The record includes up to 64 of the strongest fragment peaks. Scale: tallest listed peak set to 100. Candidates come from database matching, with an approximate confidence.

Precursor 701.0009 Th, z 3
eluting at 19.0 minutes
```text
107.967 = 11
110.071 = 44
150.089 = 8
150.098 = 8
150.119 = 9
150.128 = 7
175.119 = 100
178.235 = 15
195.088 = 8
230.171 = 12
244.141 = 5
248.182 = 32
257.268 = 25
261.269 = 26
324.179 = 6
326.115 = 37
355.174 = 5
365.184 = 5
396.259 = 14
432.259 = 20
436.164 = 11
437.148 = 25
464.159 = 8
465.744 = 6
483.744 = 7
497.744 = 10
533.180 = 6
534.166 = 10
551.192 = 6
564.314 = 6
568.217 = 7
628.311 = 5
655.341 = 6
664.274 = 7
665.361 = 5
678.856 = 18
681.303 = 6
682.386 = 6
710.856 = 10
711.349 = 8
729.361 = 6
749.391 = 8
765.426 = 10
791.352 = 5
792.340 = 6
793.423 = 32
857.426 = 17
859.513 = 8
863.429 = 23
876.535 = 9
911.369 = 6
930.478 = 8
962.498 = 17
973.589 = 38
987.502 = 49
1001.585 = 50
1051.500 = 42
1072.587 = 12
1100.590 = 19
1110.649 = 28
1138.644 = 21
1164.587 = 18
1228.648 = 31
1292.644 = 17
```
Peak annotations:
mz,ion
175.119,y1
326.115,y2
568.217,y4
681.303,y5
628.311,b3
729.361,b4
365.184,b4(2+)
857.426,b5
497.744,b6(2+)
1051.500,b7
1164.587,b8
1292.644,b9
710.856,b10(2+)
436.164,y3-H2O
437.148,y3-NH3
551.192,y4-NH3
664.274,y5-NH3
792.340,y6-NH3
564.314,b3-CH4SO
665.361,b4-CH4SO
711.349,b4-H2O
793.423,b5-CH4SO
930.478,b6-CH4SO
987.502,b7-CH4SO
1100.590,b8-CH4SO
1228.648,b9-CH4SO
110.071,Imm-H
230.171,whole tag
Peptide: [TMT6plex]-M[Oxidation]HNTQHGLQQLNQC[Trioxidation]R (very likely)
Molecular formula: C80[13C]4H138N29[15N]O29S2
Share of listed intensity explained: 52%
From protein: Uncharacterized protein YxeD (yxeD, P54943)
Observed mass: 2099.981 Da
Order not shown by the fragments: M1-N3, N12-Q13

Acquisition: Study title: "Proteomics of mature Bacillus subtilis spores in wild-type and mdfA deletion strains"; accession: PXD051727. Sample species: Bacillus subtilis PY79. Conditions of this sample: strain: PY79; material: mature spores; extract: high pH reversed-phase peptide fraction; fraction: 6. Enzyme: trypsin. Mass spectrometer used: Orbitrap Fusion.